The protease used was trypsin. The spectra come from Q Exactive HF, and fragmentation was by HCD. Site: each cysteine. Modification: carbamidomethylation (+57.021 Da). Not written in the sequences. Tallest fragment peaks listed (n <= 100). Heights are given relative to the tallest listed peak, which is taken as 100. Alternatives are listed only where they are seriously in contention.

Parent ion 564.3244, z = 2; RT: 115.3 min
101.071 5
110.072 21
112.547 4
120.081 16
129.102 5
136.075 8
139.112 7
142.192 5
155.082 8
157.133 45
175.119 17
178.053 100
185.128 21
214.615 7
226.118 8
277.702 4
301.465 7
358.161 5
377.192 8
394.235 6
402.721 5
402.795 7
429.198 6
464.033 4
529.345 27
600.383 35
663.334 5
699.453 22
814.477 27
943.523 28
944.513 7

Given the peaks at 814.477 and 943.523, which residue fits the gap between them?
Spacing 129.046 -> glutamate (E), residue mass 129.043.

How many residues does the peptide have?
Peptide length = 11 residues.

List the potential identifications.
ALEDVAGALLR
Chance of being right: 99%

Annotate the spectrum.
157.133 (a2); 175.119 (y1); 185.128 (b2); 358.161 (int(LED)); 429.198 (b4); 529.345 (y5); 600.383 (y6); 699.453 (y7); 814.477 (y8); 943.523 (y9)

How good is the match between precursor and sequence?
The deviation from the calculated m/z of 564.3246 is -0.3 ppm.